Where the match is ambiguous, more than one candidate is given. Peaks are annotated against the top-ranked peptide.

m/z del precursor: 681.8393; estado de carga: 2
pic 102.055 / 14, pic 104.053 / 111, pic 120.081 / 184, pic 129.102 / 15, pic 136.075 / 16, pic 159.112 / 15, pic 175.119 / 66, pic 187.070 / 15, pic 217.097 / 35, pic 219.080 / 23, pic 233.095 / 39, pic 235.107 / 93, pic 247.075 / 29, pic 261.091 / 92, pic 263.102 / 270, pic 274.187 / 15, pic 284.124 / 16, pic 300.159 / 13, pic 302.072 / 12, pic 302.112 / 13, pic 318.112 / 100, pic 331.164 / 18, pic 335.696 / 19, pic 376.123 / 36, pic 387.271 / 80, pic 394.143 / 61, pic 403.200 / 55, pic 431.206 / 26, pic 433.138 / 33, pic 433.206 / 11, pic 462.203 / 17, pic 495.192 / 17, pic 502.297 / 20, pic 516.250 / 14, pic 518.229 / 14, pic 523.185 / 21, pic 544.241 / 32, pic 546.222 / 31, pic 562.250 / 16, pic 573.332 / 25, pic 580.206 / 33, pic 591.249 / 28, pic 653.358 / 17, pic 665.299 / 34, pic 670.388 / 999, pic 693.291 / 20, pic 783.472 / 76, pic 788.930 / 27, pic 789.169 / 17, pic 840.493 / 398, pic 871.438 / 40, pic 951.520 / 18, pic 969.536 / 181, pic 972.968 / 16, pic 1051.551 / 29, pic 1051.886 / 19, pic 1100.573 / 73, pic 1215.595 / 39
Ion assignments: imm(E) = 102.06, imm(M) = 104.05, imm(F) = 120.08, y1 = 175.12, int(EG) = 187.07, int(DM-CO) = 219.08, int(ME-CO) = 233.10, a2 = 235.11, int(DM) = 247.08, int(ME) = 261.09, b2 = 263.10, y2 = 274.19, int(PAD) = 284.12, int(MEG) = 318.11, y6^2+ = 335.70, y3 = 387.27, b3 = 394.14, int(DMEG) = 433.14, a4 = 495.19, y4 = 502.30, b4 = 523.19, y5 = 573.33, b5 = 580.21, y6-NH3 = 653.36, a6 = 665.30, y6 = 670.39, b6 = 693.29, y7 = 783.47, y8 = 840.49, y9-H2O = 951.52, y9 = 969.54, y10 = 1100.57, y11 = 1215.60
Suggested sequence: FDMEGLPADLVR
Estimated confidence: confident, 99%
Chemical formula: C60H95N15O19S
Precursor neutral mass: 1361.664 Da

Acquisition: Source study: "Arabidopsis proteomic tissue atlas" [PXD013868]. The sample comes from Arabidopsis thaliana. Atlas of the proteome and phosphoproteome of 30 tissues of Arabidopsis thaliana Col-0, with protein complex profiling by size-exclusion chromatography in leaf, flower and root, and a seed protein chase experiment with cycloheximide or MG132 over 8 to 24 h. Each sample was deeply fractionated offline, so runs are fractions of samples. The sample: strain: Columbia-0; genotype: wild type. Digested with trypsin. Precursors were fragmented using HCD; instrument: Q Exactive HF.